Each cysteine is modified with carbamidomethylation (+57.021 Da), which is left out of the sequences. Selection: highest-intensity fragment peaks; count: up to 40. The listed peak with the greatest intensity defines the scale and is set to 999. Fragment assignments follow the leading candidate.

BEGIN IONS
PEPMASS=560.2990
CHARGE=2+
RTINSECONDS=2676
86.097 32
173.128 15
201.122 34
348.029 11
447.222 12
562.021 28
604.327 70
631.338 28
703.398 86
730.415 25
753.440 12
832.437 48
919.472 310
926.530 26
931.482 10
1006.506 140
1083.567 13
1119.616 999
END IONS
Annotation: 604.327 -> y_5; 703.398 -> y_6; 832.437 -> y_7; 919.472 -> y_8; 1006.506 -> y_9; 201.122 -> b_2; 173.128 -> a_2; 86.097 -> imm L/I
Possible peptides:
* LSSEVQDITK - 99%
PTMs: none | Molecular formula: C47H82N12O19 | Mass error: +1.4 ppm | Backbone bonds with an ion: 5 of 9 | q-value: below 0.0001 | Organism: Pseudomonas fluorescens | Observed mass: 1118.583 Da | Order taken from the database: Q6-K10

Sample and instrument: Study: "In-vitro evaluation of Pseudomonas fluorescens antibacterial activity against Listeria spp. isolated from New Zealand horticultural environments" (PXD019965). Sampled organism(s): Pseudomonas fluorescens. Protein cleavage by trypsin. Instrument | TripleTOF 6600.